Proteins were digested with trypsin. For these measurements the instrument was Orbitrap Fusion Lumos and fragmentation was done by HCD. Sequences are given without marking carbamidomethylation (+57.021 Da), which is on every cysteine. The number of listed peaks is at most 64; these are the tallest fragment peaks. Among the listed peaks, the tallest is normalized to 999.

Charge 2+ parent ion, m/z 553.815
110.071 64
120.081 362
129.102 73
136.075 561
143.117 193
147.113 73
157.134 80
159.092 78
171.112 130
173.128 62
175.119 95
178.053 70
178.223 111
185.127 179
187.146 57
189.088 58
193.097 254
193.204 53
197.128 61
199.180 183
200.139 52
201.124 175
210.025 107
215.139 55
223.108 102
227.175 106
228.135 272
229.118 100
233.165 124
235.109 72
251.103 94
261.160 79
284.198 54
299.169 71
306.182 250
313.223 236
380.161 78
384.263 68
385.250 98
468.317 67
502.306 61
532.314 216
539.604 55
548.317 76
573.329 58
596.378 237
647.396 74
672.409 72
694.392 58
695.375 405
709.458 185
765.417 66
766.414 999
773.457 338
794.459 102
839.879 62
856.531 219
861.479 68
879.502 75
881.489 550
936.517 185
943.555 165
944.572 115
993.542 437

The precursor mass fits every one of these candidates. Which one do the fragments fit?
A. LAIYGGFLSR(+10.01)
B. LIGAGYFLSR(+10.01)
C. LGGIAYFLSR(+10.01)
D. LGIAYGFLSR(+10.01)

C fits best.

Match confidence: 99%
Annotation: 120.081 -> immonium F; 136.075 -> immonium Y; 143.117 -> a_2; 171.112 -> b_2; 173.128 -> int LS-CO; 185.127 -> y_1; 200.139 -> a_3; 201.124 -> int LS; 228.135 -> b_3; 233.165 -> int FL-CO; 235.109 -> int AY; 261.160 -> int FL; 385.250 -> y_3; 532.314 -> y_4; 695.375 -> y_5; 766.414 -> y_6; 861.479 -> y_7-H2O; 879.502 -> y_7; 936.517 -> y_8; 993.542 -> y_9